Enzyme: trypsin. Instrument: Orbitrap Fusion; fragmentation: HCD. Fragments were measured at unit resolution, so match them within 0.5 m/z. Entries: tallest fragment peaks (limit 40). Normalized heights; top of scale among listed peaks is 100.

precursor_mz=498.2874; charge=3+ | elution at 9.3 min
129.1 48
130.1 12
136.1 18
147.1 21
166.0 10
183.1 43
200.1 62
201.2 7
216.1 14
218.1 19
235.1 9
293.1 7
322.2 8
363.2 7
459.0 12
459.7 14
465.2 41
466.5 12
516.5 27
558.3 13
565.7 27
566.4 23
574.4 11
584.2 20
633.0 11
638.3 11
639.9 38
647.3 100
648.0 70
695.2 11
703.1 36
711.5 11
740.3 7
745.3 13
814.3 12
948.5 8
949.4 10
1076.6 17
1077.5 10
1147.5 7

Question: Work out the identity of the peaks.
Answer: 129.1 y1-H2O; 136.1 immonium Y; 147.1 y1; 183.1 b2-NH3; 200.1 b2; 218.1 y2; 363.2 b3; 516.5 y9++; 574.4 b10++; 638.3 b11++ or y11-H2O++; 647.3 y11++; 711.5 y12++; 1147.5 b10

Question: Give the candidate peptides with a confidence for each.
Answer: AQYVVTRDTIKAK
P(correct): 0.99
Not ruled out: none

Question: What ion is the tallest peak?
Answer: The ion at m/z 647.3 is y11++, corresponding to the last 11 residues (YVVTRDTIKAK), charge 2+.

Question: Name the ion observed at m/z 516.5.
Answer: m/z 516.5 is assigned as y9++, that is, the last 9 residues (VTRDTIKAK), charge 2+.

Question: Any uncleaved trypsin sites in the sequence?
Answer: Uncut after R7 and K11; total 2.